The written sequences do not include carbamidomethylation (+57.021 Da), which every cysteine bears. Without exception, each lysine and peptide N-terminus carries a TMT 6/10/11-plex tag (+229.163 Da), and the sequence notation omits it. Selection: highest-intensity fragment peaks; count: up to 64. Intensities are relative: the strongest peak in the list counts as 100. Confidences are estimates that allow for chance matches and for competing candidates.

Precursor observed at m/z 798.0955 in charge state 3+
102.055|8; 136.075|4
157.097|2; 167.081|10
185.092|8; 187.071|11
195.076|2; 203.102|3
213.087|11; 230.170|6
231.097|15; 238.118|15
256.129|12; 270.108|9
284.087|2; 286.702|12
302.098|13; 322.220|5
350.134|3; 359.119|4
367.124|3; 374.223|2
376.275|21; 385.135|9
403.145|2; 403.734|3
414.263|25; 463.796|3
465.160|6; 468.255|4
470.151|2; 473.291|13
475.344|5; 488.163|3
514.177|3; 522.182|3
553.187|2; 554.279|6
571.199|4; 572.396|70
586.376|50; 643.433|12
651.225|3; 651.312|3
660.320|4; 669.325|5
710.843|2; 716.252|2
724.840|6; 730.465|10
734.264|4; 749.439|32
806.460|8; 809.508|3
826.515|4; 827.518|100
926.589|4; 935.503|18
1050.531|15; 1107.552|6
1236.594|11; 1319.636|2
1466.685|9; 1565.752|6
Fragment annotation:
y6 827.518
y3 572.396
b4 586.376
b5 749.439
y6++ 414.263
y1 376.275
b7 935.503
int(PSA-H2O) 238.118
b8 1050.531
int(ET) 231.097
b3 473.291
int(GEN[Deamidated]) 302.098
y3++ 286.702
y4 643.433
int(PSA) 256.129
int(ET-H2O) 213.087
int(GE) 187.071
b10 1236.594
int(PS-H2O) 167.081
y5 730.465
b12 1466.685
immonium E 102.055
int(PS) 185.092
b6 806.460
b13 1565.752
b9 1107.552
cleaved tag 230.170
int(YGEN[Deamidated]) 465.160
y4++ 322.220
y2 475.344
y7 926.589
int(GEN[Deamidated]G) 359.119
immonium Y 136.075
y6-H2O 809.508
int(YGE) 350.134
int(ET-CO) 203.102
y7++ 463.796
int(GEN[Deamidated]-H2O) 284.087
int(PS-CO) 157.097
b11-H2O 1319.636
b2 374.223
int(N[Deamidated]GET) 403.145
Proposed sequence: GSVIYGEN[Deamidated]GETEVPSAPVK, 99%
PTMs: deamidation on N8
Theoretical neutral mass: 2391.2575 Da
Organism: Oceanidesulfovibrio marinus
Order taken from the database: G1-S2, T11-E12

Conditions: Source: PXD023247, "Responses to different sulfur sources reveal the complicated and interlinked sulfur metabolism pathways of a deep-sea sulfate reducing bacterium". Organism: Oceanidesulfovibrio marinus. Sample conditions: run type: fraction series; strain: CS1; material: cells. Digestion enzyme: trypsin. Recorded with HCD fragmentation (instrument: Q Exactive Plus).